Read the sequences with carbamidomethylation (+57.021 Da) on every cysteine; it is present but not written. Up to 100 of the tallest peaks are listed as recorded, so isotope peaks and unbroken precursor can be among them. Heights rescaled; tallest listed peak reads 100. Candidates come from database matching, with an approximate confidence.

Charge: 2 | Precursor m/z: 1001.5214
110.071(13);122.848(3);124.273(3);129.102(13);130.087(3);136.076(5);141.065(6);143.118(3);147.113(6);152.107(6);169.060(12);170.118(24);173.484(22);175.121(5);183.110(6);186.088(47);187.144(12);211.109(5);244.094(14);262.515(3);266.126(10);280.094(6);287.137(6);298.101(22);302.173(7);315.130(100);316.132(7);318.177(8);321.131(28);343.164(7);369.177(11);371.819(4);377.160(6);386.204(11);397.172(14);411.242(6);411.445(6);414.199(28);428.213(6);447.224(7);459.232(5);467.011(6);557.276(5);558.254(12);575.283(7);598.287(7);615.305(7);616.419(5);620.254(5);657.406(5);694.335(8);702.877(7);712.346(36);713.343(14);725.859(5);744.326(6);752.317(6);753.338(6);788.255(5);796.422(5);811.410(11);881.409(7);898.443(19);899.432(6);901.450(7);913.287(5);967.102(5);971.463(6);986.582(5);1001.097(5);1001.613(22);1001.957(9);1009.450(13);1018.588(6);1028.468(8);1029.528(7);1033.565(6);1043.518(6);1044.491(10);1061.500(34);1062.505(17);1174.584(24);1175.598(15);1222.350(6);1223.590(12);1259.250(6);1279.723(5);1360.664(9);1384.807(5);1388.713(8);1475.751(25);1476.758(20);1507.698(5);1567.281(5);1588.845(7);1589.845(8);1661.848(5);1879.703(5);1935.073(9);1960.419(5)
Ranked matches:
- ANEVISK(+86.04)LYSVHQEGNK 90%
Elemental formula: C87H140N24O30; Calculated mass: 2001.0167 Da; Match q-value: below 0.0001; Precursor neutral mass: 2001.028 Da
Annotation: 110.07 (Imm-H), 129.10 (y1-H2O+), 130.09 (y1-NH3+), 136.08 (Imm-Y), 147.11 (y1+), 169.06 (b2-NH3+), 186.09 (b2+), 244.09 (internal NE), 266.13 (internal HQ), 287.14 (a3+), 298.10 (b3-NH3+), 302.17 (internal SK(+86.04)), 315.13 (b3+), 316.13 (b3+ isotope), 318.18 (y3+), 343.16 (internal NEV), 386.20 (a4+), 397.17 (b4-NH3+), 414.20 (b4+), 447.22 (y4+), 557.28 (y5-H2O+), 558.25 (y5-NH3+), 575.28 (y5+), 694.34 (y6-H2O+), 712.35 (y6+), 713.34 (y6+ isotope), 811.41 (y7+), 881.41 (y8-NH3+), 898.44 (y8+), 1044.49 (y9-NH3+), 1061.50 (y9+), 1062.51 (y9+ isotope), 1174.58 (y10+), 1388.71 (y11+), 1475.75 (y12+), 1476.76 (y12+ isotope), 1588.85 (y13+), 1589.85 (y13+ isotope)

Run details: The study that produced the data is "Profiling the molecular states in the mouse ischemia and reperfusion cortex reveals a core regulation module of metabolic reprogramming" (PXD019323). The sample was sourced from Mus musculus. Cleaved with trypsin. Instrument used: Q Exactive Plus. Fragmentation used: HCD.